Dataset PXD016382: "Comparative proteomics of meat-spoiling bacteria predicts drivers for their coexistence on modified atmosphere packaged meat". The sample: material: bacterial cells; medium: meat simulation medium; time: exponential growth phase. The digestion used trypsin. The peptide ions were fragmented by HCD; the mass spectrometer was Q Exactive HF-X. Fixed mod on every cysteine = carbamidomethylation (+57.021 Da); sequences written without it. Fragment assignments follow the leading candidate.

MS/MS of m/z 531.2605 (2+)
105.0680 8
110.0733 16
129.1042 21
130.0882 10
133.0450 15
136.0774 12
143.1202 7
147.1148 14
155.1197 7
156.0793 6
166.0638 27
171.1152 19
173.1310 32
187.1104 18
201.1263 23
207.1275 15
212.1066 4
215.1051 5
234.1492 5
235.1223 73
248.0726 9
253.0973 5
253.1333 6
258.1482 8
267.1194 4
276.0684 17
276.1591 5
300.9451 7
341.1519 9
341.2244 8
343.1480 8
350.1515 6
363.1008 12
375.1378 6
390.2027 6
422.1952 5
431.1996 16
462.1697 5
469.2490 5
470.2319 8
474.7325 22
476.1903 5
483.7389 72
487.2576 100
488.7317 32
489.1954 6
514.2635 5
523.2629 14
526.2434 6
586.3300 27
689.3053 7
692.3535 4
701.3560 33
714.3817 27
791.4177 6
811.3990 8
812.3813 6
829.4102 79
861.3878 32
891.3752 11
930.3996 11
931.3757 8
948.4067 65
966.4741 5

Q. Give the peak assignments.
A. 129.1042: y1-H2O+, 130.0882: y1-NH3+, 133.0450: imm C(cam), 147.1148: y1+, 173.1310: a2+, 187.1104: internal-DV-CO, 201.1263: b2+, 212.1066: internal-PN, 215.1051: internal-DV, 248.0726: internal-SC, 258.1482: y2-H2O+, 276.0684: internal-CD, 276.1591: y2+, 341.1519: internal-PNE, 343.1480: b3-H2O+, 363.1008: internal-SCD, 375.1378: internal-CDV, 390.2027: y3+, 422.1952: y7-H2O++, 431.1996: y7++, 462.1697: internal-SCDV, 469.2490: y4-H2O+, 470.2319: y4-NH3+, 476.1903: b4+, 487.2576: y4+, 586.3300: y5+, 701.3560: y6+, 861.3878: y7+

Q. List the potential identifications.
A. LSCDVPNEK
Confidence: confident